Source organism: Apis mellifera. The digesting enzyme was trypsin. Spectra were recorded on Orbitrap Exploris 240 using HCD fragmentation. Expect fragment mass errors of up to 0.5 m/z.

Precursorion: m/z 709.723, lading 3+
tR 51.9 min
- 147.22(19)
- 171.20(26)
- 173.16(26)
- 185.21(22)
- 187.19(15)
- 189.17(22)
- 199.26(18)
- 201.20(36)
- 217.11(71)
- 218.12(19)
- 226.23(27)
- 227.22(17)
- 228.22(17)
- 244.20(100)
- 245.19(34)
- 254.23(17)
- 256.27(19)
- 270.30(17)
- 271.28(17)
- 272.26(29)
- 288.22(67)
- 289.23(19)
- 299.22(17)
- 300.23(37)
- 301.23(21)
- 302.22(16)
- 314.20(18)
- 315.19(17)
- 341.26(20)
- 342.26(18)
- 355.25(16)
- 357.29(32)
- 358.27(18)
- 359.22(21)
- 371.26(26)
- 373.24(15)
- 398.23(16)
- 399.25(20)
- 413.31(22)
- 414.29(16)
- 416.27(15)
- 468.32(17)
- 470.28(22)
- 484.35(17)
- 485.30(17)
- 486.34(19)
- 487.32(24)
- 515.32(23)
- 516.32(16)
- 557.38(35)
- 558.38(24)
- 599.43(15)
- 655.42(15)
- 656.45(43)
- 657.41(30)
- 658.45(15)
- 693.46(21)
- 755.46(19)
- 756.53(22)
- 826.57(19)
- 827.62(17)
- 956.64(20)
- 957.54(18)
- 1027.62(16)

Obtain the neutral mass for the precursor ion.
The calculation (m/z − 1.00728) × 3 returns 2126.147 Da.

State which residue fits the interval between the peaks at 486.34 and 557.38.
The two peaks differ by 71.04; this matches alanine (A), residue mass 71.04.

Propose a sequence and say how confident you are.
{"TDAAGVASLLTTAEAVVAELPK": "99%"}

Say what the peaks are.
147.22,y_1+
189.17,a_2+
217.11,b_2+
226.23,y_2-H2O+
244.20,y_2+
288.22,b_3+
357.29,y_3+
359.22,b_4+
398.23,b_5-H2O+
416.27,b_5+
468.32,y_4-H2O+
486.34,y_4+
487.32,a_6+
515.32,b_6+
557.38,y_5+
656.45,y_6+
755.46,y_7+
826.57,y_8+

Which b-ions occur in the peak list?
b2, b3, b4, b5 and b6.

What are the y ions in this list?
y1, y2, y3, y4, y5, y6, y7 and y8.